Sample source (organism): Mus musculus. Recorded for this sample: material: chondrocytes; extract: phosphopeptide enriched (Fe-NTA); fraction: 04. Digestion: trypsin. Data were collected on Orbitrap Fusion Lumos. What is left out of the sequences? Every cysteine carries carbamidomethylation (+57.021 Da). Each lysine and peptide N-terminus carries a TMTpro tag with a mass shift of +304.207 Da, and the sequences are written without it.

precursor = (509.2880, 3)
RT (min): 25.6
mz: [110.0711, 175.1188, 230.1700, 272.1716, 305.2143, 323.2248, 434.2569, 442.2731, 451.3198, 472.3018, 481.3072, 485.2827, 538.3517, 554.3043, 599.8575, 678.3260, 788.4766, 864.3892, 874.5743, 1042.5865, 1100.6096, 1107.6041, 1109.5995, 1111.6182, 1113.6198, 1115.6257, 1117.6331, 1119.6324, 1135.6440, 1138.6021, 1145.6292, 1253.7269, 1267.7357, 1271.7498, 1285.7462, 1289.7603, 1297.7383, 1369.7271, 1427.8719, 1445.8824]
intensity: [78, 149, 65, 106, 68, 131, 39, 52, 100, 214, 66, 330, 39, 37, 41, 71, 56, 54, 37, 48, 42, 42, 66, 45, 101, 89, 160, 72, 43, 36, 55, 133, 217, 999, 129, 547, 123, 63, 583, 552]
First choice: HKS(ph)PAAAR
Assignment confidence: 0.99
Competing matches: n/a
PTMs: phosphorylation on S3
Molecular formula: C51[13C]14H111N16[15N]4O19P
Precursor error: -0.1 ppm
Explained intensity: 16%
Cleavages seen: 4 of 7
Stretches of unproven order: P4-A7
Peaks accounted for: 175.12 [y1]; 485.28 [y5]; 442.27 [b1]; 874.57 [b2]; 554.30 [y6-H3PO4]; 472.30 [b3-H3PO4^2]; 110.07 [imm(H)]; 305.21 [whole tag]